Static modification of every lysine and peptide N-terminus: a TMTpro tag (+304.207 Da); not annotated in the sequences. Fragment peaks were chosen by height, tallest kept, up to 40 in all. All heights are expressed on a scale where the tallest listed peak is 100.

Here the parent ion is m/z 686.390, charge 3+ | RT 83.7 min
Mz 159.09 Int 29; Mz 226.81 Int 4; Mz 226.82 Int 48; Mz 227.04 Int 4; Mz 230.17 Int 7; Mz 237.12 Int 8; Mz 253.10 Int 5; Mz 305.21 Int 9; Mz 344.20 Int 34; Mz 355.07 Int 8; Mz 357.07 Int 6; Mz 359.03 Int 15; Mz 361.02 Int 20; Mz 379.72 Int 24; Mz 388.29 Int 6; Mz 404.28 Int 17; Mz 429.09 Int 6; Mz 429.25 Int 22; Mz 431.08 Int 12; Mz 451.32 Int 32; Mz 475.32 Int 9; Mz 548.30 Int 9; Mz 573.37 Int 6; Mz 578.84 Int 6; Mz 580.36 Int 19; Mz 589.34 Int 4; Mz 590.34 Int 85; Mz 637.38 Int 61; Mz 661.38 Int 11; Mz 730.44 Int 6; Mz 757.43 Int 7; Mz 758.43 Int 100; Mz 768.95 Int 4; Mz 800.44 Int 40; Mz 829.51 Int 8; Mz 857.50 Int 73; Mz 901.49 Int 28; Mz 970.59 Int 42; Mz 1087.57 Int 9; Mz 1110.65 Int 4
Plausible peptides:
* VADPAVLWTYGEK | 0.99
PTMs: only the fixed ones
Formula: C84[13C]14H151N17[15N]4O26
Calculated monoisotopic mass: 2056.1490 Da
Explained intensity: 67%
Backbone bonds with an ion: 11 of 12
Source protein: UDP-N-acetylmuramoyl-L-alanyl-D-glutamate--2,6-diaminopimelate ligase (murE, Q6MIF4)
Species: Bdellovibrio bacteriovorus
Measured neutral mass: 2056.148 Da
Residues whose order the peaks leave open: P4-A5
Assignments:
| m/z | ion |
|---|---|
| 451.32 | y1 |
| 580.36 | y2 |
| 637.38 | y3 |
| 800.44 | y4 |
| 901.49 | y5 |
| 1087.57 | y6 |
| 404.28 | b1 |
| 475.32 | b2 |
| 590.34 | b3 |
| 758.43 | b5 |
| 857.50 | b6 |
| 970.59 | b7 |
| 730.44 | a5 |
| 829.51 | a6 |
| 159.09 | imm. W |
| 305.21 | tag ion |

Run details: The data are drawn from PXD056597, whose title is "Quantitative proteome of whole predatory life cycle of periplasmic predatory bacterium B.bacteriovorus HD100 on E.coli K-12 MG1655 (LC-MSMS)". The sample was taken from Bdellovibrio bacteriovorus HD100. Experimental condition: strain: HD100 and K-12 MG1655; material: cell pellet; genotype: wild type; medium: Ca/HEPES buffer. Peptides were produced with trypsin as the protease. The instrument in this experiment was Orbitrap Fusion Lumos.